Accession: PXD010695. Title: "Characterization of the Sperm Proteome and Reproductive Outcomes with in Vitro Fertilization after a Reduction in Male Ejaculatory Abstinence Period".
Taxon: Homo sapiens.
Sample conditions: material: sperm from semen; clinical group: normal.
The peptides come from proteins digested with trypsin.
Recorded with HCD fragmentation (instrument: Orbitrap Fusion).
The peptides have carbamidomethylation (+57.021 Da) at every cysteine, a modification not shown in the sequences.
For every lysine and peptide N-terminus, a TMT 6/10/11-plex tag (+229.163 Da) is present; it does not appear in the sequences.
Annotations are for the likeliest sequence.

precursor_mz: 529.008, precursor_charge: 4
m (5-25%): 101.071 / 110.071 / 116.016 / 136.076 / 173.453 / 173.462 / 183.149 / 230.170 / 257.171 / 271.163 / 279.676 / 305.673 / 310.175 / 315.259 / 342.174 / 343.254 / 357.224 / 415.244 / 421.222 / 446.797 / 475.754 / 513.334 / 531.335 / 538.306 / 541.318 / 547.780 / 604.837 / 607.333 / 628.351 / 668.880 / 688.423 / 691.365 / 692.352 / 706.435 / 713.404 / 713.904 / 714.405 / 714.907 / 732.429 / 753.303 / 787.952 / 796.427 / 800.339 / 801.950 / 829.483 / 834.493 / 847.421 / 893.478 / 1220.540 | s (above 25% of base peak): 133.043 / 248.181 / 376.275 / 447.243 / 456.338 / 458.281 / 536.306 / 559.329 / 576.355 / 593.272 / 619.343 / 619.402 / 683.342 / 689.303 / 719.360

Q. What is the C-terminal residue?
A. Lysine, written K.

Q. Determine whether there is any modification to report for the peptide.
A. Yes. Mods: oxidation on M13.

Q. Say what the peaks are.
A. [(101.071, "Imm-Q"), (133.043, "Imm-C(cam)"), (230.170, "tag ion"), (310.175, "y3-CH4SO^2+"), (315.259, "a1"), (342.174, "y3^2+"), (343.254, "b1"), (376.275, "y1"), (415.244, "y5-CH4SO^2+"), (447.243, "y5^2+"), (458.281, "b2"), (475.754, "y6^2+"), (531.335, "a3"), (536.306, "y2"), (541.318, "b3-H2O"), (547.780, "y8^2+"), (559.329, "b3"), (619.343, "y3-CH4SO"), (683.342, "y3"), (691.365, "a4"), (719.360, "b4"), (732.429, "y4-CH4SO"), (796.427, "y4"), (829.483, "y5-CH4SO"), (847.421, "b5"), (893.478, "y5"), (1220.540, "b10")]

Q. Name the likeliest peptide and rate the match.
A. IDTCQGDSGGPLM[+15.9949]CK (near certain, 99%)

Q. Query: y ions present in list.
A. y1, y2, y3, y4, y5, y6 and y8.

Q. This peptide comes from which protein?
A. Acrosin (ACR, P10323), residues 233 to 247.

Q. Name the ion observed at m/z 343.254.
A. m/z 343.254 is assigned as b1, that is, the first residue (I), charge 1+.